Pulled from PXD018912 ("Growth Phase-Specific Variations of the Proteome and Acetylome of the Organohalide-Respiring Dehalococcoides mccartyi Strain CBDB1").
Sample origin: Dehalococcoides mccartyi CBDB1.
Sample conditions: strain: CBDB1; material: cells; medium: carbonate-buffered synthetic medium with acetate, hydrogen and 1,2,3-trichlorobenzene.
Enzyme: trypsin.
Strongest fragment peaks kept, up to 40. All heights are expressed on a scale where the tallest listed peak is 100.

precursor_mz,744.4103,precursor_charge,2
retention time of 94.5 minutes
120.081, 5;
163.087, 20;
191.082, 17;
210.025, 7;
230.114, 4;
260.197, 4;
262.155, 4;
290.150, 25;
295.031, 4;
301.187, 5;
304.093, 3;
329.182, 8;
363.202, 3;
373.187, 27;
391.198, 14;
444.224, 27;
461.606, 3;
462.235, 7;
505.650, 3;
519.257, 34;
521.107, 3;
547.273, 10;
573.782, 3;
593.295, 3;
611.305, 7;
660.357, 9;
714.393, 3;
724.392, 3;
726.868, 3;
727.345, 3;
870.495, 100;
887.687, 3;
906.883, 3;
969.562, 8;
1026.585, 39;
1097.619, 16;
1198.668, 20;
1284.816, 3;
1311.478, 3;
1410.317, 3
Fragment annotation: y8 at 870.495 | y10 at 1026.585 | b5 at 519.257 | b4-H2O at 444.224 | b3-H2O at 373.187 | b2 at 290.150 | a1 at 163.087 | y12 at 1198.668 | b1 at 191.082 | y11 at 1097.619 | b3 at 391.198 | y5 at 547.273 | y6 at 660.357 | int. VTAG at 329.182 | y9 at 969.562 | b4 at 462.235 | int. PIIGDD at 611.305 | immonium F at 120.081 | a2 at 262.155 | int. TAG at 230.114 | y2 at 260.197 | a3 at 363.202
Likeliest peptide: [Carbamyl]-FVTAGVPIIGDDIK
Assignment confidence: good
Modified residues: carbamylation on the N-terminus
Monoisotopic mass: 1486.8031 Da
Share of listed intensity explained: 87%
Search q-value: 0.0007
Protein match: Myo-inositol-1-phosphate synthase family protein (cbdbA943, A0A916NZD4)
Protein's organism: Dehalococcoides mccartyi
Measured neutral mass: 1486.806 Da
Stretches of unproven order: P7-I8, G10-D12, I13-K14